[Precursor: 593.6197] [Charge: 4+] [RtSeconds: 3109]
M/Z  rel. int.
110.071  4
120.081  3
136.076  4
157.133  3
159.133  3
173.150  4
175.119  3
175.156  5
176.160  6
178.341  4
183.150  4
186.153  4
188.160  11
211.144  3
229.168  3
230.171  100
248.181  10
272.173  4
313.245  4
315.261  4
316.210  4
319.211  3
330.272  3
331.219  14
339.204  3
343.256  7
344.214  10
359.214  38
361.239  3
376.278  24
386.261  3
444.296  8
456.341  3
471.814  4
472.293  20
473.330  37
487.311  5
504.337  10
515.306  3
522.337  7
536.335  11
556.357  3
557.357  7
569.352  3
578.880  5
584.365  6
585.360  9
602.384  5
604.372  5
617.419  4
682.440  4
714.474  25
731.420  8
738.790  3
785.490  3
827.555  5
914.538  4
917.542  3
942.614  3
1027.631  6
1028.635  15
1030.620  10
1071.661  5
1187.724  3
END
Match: [+229.1629]-NQLK[+229.1629]ELPEK[+229.1629]MPK[+229.1629]
Estimated confidence: confident
Precursor mass error: +0.7 ppm; Backbone bonds with an ion: 8 of 11; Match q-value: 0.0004; From protein: Decorin (DCN, P07585); Organism: Homo sapiens; Residues the ladder does not order: Q2-L3, P7-K9
Peak annotations: intact tag at 230.171; b1 at 344.214; y1 at 376.278; b4^2+ at 471.814; y2 at 473.330; b5^2+ at 536.335; b6-NH3^2+ at 584.365; b3 at 585.360; y3 at 604.372; b4 at 942.614; b5 at 1071.661; y6 at 1187.724

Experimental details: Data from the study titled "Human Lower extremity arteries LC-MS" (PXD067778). This sample is of Homo sapiens origin. The study screens proteins in lower extremity arteries from patients with type 2 diabetes and from non-diabetic controls to find therapeutic targets for diabetic vascular complications. Three diabetic and three control artery samples, obtained at amputation, were labelled with a 6-plex TMT and measured together in repeated injections. Experimental condition: material: lower extremity artery. Enzyme: trypsin. Instrument: TripleTOF 5600 (fragmentation by HCD).